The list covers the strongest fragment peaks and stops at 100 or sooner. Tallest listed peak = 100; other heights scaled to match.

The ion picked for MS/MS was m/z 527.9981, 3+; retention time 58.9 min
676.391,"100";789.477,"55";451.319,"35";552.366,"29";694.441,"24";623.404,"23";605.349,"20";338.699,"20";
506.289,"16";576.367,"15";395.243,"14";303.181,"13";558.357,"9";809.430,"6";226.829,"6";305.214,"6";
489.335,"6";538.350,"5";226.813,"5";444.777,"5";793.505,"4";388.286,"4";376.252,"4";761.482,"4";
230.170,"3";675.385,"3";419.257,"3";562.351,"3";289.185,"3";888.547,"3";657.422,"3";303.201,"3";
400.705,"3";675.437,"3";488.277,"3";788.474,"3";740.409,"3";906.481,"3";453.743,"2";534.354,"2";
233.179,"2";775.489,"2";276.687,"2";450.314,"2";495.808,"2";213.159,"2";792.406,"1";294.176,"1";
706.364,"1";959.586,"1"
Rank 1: (+304.21)-NSVAIVAATK(+304.21)
Certainty: very strong
Molecular formula: C58[13C]14H126N14[15N]4O20; Theoretical neutral mass: 1580.9747 Da; Precursor mass error: -1.4 ppm; Share of listed intensity explained: 64%; Protein: RNA polymerase sigma factor 70 region 4 type 2 domain-containing protein (Bd0213, Q6MR83); Species: Bdellovibrio bacteriovorus; Observed mass: 1580.972 Da
Fragment matches:
213.159	internal-IV
276.687	y2++
303.201	y3-H2O++
305.214	whole tag
419.257	b1
451.319	y1
488.277	b2-H2O
506.289	b2
534.354	y2-H2O
552.366	y2
623.404	y3
676.391	b4
694.441	y4
761.482	a5
789.477	b5
793.505	y5
888.547	b6
959.586	b7

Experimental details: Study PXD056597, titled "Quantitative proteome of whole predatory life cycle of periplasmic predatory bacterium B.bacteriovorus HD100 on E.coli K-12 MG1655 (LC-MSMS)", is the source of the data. The specimen is from Bdellovibrio bacteriovorus HD100. The digest was prepared with trypsin. Instrument: Orbitrap Fusion Lumos.